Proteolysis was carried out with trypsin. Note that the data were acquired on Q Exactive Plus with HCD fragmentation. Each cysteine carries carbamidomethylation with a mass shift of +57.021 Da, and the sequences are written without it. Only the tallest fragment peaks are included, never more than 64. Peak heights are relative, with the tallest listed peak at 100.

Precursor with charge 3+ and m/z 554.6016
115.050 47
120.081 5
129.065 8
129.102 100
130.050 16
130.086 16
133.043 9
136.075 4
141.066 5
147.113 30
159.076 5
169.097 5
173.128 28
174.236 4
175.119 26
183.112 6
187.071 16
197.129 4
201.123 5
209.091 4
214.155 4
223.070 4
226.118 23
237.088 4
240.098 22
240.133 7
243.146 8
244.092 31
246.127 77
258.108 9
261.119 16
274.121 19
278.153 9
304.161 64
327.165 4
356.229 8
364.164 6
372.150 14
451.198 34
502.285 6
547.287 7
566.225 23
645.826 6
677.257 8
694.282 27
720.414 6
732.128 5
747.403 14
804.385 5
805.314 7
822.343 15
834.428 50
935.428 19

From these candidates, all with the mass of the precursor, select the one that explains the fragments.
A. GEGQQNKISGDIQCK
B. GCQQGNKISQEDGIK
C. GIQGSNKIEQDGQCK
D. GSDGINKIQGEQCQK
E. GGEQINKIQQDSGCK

Result: E, GGEQINKIQQDSGCK.

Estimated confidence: very strong, 99%
Peak labels: 147.113 y1; 364.164 y3; 451.198 y4; 566.225 y5; 694.282 y6; 822.343 y7; 935.428 y8; 645.826 y11^2+; 115.050 b2; 244.092 b3; 372.150 b4; 129.102 y1-H2O; 130.086 y1-NH3; 677.257 y6-NH3; 805.314 y7-NH3; 356.229 internal INK; 133.043 Imm-C(cam)